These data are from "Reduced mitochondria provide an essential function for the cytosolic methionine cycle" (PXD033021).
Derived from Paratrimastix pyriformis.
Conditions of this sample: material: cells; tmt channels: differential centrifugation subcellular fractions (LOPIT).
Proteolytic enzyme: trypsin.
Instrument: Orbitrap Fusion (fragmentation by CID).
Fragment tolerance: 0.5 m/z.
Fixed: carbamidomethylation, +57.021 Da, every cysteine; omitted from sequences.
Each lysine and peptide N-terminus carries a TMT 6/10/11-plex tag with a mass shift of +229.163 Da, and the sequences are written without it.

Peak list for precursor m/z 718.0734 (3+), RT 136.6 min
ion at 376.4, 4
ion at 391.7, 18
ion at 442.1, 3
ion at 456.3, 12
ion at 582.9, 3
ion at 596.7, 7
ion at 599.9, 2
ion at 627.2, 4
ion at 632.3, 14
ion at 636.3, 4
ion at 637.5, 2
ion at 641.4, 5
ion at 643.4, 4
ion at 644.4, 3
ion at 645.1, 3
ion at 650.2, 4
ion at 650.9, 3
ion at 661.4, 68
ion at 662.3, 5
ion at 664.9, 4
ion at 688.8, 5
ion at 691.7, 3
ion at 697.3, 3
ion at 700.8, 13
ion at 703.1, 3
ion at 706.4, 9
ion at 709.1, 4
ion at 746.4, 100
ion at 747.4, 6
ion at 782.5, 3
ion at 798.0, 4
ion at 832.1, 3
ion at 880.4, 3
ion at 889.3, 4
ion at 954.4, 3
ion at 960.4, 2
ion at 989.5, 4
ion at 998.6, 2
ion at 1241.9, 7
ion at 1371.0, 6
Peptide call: ALRPDEPLAALDPFIER [90%]
Modifications: only the fixed ones
Molecular formula: C95[13C]4H159N24[15N]O28
Calculated monoisotopic mass: 2151.1891 Da
Share of listed intensity explained: 67%
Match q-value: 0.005
Protein match: X-ray repair cross-complementing protein 5 (PAPYR_6894, A0ABQ8UHH6)
Location: 639-655
Protein's organism: Paratrimastix pyriformis
Observed mass: 2151.198 Da
Residues whose order the peaks leave open: A1-D5, P7-A9, L11-D12, P13-R17
Peak labels: b5²⁺ = 391.7; b6²⁺ = 456.3; b10²⁺ = 632.3; y5-H2O = 643.4; y5 = 661.4; y5 13C = 662.3; b12²⁺ = 746.4; b5 = 782.5; y8 = 960.4; y11 = 1241.9; y12 = 1371.0